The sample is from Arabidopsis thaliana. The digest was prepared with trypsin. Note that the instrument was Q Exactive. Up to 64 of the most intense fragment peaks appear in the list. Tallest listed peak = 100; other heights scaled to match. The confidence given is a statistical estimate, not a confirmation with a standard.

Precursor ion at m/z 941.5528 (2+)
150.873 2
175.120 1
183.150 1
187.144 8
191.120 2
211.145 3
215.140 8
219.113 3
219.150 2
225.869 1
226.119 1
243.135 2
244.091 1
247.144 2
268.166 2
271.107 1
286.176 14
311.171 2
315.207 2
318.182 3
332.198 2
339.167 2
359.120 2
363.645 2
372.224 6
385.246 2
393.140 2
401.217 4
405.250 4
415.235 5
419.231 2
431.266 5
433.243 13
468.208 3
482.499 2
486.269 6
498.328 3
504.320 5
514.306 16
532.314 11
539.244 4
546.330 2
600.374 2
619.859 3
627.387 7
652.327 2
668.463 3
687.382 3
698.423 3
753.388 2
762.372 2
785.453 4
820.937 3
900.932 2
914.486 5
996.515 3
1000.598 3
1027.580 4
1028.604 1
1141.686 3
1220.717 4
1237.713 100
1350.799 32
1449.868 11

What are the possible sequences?
TLAFVLPILESLVNGPAK - confident, 99%

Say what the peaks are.
- 372.224: y4
- 486.269: y5
- 698.423: y7
- 785.453: y8
- 914.486: y9
- 1027.580: y10
- 1237.713: y12
- 1350.799: y13
- 1449.868: y14
- 215.140: b2
- 286.176: b3
- 433.243: b4
- 532.314: b5
- 268.166: b3-H2O
- 415.235: b4-H2O
- 514.306: b5-H2O
- 627.387: b6-H2O
- 187.144: a2
- 405.250: a4
- 504.320: a5
- 183.150: internal-LP-CO
- 191.120: internal-AF-CO
- 211.145: internal-LP
- 219.113: internal-AF
- 219.150: internal-FV-CO
- 226.119: internal-GPA
- 243.135: internal-LE
- 247.144: internal-FV
- 318.182: internal-AFV
- 332.198: internal-LAF
- 431.266: internal-LAFV

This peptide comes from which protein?
DEAD-box ATP-dependent RNA helicase 7 (RH7, Q39189), residues 147 to 164 (shared; other genes: 2).

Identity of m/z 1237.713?
The ion y12 accounts for m/z 1237.713: the last 12 residues (PILESLVNGPAK), charge 1+.

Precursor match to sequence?
-3.4 ppm, based on a calculated m/z of 941.5560.

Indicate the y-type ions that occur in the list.
y4, y5, y7, y8, y9, y10, y12, y13 and y14.